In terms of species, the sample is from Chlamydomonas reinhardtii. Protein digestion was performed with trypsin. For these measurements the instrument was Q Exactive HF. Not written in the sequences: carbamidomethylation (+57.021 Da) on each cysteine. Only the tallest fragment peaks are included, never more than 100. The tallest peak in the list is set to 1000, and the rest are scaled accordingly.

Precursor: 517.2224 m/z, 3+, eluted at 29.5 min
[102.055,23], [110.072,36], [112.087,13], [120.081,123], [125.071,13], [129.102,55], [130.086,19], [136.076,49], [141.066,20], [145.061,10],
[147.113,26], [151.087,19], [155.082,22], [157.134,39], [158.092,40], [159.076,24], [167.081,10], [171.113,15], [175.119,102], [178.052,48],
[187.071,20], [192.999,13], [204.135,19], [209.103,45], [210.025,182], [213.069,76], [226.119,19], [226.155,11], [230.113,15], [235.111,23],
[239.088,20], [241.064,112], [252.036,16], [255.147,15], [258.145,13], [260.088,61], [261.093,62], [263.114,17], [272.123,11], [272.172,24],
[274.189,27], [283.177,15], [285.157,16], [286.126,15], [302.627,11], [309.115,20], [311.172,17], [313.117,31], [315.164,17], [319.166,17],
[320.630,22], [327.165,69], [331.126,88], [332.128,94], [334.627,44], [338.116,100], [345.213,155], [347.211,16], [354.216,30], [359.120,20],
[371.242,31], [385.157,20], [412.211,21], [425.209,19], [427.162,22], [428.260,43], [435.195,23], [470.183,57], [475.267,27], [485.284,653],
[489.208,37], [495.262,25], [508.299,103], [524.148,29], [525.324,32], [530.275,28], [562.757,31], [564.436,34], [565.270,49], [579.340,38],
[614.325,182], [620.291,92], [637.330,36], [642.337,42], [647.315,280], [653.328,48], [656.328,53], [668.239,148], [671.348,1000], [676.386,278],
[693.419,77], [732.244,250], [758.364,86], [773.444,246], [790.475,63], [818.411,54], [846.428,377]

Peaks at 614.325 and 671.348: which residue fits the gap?
The residue mass of glycine (G) is 57.021, which matches the gap of 57.023.

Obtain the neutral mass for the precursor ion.
Computed: 1548.645 Da. Method: (m/z − 1.00728) × 3.

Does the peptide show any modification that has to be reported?
Yes - oxidation on M4 and oxidation on M6.

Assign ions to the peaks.
  102.055 E immonium
  110.072 H immonium
  112.087 R-NH3 immonium
  120.081 F immonium
  158.092 y1-NH3
  175.119 y1
  209.103 b2
  274.189 y2
  309.115 b6^2
  311.172 internal-GGPV
  354.216 y3-NH3
  371.242 y3
  428.260 y4
  470.183 b5
  485.284 y5
  614.325 y6
  671.348 y7
  732.244 b7
  818.411 y8

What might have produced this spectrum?
AHGM(ox)GM(ox)DFGEGGPVR, probability 99%